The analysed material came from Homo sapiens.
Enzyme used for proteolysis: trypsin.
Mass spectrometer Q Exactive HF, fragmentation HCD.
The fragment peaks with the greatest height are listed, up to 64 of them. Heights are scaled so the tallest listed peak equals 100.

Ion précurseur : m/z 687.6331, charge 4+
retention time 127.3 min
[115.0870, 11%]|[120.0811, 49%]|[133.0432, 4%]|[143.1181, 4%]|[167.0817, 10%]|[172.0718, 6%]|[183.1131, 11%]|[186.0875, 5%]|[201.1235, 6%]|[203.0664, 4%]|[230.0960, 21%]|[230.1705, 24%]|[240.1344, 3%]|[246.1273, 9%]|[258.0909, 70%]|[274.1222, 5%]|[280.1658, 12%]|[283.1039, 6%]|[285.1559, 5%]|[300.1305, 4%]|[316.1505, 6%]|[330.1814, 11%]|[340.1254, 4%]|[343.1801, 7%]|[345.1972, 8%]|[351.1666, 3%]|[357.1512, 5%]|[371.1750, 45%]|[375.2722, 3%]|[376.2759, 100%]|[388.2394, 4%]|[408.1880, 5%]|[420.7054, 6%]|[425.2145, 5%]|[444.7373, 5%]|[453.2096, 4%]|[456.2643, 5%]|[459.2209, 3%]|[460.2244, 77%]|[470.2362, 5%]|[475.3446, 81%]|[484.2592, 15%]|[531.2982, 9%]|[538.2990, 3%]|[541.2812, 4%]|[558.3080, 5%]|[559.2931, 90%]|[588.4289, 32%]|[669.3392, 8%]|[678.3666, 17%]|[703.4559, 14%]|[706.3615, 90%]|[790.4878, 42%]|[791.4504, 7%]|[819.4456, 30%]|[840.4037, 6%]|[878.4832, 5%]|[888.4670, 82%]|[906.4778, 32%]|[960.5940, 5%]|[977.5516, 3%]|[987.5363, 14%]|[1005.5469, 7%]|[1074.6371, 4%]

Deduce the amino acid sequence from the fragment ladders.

The precursor, m/z 687.6331 with charge state 4+, has neutral mass 2746.503 Da.

y ions in order from the C-terminus, measured from water plus a proton (19.018):
y1 376.2759: +357.2581 = K(+229.16)
y2 475.3446: +99.0687 = V
y3 588.4289: +113.0843 = L/I
y4 703.4559: +115.0270 = D
y5 790.4878: +87.0319 = S
y7 960.5940: +170.1062 = a gap (could be A + V, or G + L/I, in either order)
y8 1074.6371: +114.0431 = N
Interval from the last y ion to the full peptide (MH+): 1672.87 = a gap of unknown composition

b series from the N-terminal end, starting value H+ (1.007):
b1 345.1972: +344.1899 = D with the terminal +229.16
b2 460.2244: +115.0272 = D
b3 559.2931: +99.0687 = V
b4 706.3615: +147.0684 = F
b5 819.4456: +113.0841 = L/I
b6 906.4778: +87.0322 = S
b7 1005.5469: +99.0691 = V

From b 1005.5469, y 1074.6371 and the neutral mass: 668.33 = a gap of unknown composition

Reading, N- to C-terminus: (+229.16)-DDVFLSV[gap 668.33]N[gap 170.1062]SDLVK(+229.16) (unresolved stretches are given as masses). I and L are not distinguished.

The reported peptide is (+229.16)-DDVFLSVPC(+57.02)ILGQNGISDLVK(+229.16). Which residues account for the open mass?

Gap 668.33 -> PC(+57.02)ILGQ (668.332)
Gap 170.1062 -> GI (170.106)
The peptide's calculated mass is 2746.498 Da.

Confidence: high
Annotation: imm F = 120.0811, imm C(cam) = 133.0432, internal-NG = 172.0718, internal-LS-H2O = 183.1131, internal-GQ = 186.0875, internal-LS = 201.1235, internal-SD = 203.0664, internal-PC(+57.02)-CO = 230.0960, whole tag = 230.1705, internal-C(+57.02)I-CO = 246.1273, internal-PC(+57.02) = 258.0909, internal-C(+57.02)I = 274.1222, internal-NGI = 285.1559, internal-GQN = 300.1305, internal-ISD = 316.1505, b1 = 345.1972, internal-GQNG = 357.1512, internal-PC(+57.02)I = 371.1750, y1 = 376.2759, b2 = 460.2244, y2 = 475.3446, internal-PC(+57.02)IL = 484.2592, a3 = 531.2982, b3-H2O = 541.2812, b3 = 559.2931, y3 = 588.4289, internal-PC(+57.02)ILGQ = 669.3392, a4 = 678.3666, y4 = 703.4559, b4 = 706.3615, y5 = 790.4878, a5 = 791.4504, b5 = 819.4456, a6 = 878.4832, b6-H2O = 888.4670, b6 = 906.4778, y7 = 960.5940, a7 = 977.5516, b7-H2O = 987.5363, b7 = 1005.5469, y8 = 1074.6371